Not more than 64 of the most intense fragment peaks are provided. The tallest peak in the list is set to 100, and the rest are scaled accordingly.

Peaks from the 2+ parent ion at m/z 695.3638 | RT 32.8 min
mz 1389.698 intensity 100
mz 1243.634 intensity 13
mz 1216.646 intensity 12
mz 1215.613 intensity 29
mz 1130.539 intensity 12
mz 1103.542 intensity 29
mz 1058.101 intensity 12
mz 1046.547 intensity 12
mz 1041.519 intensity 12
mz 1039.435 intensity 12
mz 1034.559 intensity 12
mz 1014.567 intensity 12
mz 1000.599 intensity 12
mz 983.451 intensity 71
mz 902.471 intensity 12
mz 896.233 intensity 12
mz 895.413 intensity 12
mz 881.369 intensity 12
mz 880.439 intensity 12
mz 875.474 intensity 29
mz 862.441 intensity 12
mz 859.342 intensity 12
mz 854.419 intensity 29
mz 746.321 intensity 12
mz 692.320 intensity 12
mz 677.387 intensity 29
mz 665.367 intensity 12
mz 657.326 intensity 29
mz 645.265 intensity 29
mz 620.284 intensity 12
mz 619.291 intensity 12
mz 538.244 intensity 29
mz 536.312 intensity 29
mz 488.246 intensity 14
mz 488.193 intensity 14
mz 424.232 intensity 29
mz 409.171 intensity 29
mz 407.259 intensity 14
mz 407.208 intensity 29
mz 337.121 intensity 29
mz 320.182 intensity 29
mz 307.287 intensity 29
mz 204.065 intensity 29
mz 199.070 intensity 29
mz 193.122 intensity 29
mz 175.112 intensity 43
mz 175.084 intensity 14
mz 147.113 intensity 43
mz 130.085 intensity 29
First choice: [Gln->pyro-Glu]-QVGRPAFDEFLK (confidence 90%)
Mods: cyclisation to pyroglutamate on the N-terminus
Chemical formula: C65H96N16O18
Theoretical neutral mass: 1388.7089 Da
Mass error: +3.0 ppm
Share of listed intensity explained: 29%
Cleavages seen: 5 of 11
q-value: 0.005
Species: Cicer arietinum
Identified fragments:
- 130.085: y1-NH3
- 147.113: y1
- 407.208: b4-NH3
- 407.259: y3
- 424.232: b4
- 536.312: y4
- 854.419: b8
- 983.451: b9
- 1130.539: b10
- 1215.613: a11
- 1243.634: b11

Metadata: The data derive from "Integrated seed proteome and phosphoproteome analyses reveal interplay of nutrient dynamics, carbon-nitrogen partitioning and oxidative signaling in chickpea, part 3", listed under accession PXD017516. The sample was obtained from Cicer arietinum. Protein cleavage by trypsin. The measurements were made on TripleTOF 6600.